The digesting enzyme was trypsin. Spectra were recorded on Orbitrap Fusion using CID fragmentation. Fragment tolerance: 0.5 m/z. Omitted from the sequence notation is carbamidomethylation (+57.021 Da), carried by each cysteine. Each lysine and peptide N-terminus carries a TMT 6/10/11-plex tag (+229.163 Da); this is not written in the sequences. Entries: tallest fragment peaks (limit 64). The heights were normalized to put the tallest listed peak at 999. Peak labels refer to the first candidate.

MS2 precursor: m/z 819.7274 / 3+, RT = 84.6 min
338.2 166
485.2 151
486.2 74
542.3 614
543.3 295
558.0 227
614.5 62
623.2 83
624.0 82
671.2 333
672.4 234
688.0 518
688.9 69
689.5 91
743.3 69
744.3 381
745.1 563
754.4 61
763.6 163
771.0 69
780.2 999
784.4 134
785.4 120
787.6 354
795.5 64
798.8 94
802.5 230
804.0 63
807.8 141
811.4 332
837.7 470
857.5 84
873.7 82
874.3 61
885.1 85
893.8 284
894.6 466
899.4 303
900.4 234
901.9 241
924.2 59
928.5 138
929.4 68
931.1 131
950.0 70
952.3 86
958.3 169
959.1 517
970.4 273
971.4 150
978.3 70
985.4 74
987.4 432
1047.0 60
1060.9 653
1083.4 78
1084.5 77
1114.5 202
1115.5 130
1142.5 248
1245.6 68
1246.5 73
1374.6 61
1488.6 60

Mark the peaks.
ion	m/z
y2 +YR	338.2
y3 +F	485.2
y4 +G	542.3
y5 +E	671.2
y6 +L	784.4
y7 +D	899.4
y8 +A	970.4
y9 +L	1083.4
b4	743.3
b5 +N	857.5
b6 +A	928.5
b7 +G	985.4
b8 +E	1114.5
b9 +M	1245.6
b9(2+)	623.2
b10 +E	1374.6
b10(2+)	688.0
b11(2+) +L	744.3
b12(2+) +A	780.2
b13(2+) +D	837.7
b14(2+) +L	893.8
b15(2+) +E	958.3
b16(2+) +G	987.4
b17(2+) +F	1060.9
b18(2+) +Y	1142.5
b12-H2O(2+)	771.0
b14-H2O(2+)	885.1
y4 13C	543.3
b6 13C	929.4
y8 13C	971.4
b8 13C	1115.5

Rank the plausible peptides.
QQQENAGEMELADLEGFYR, probability 99%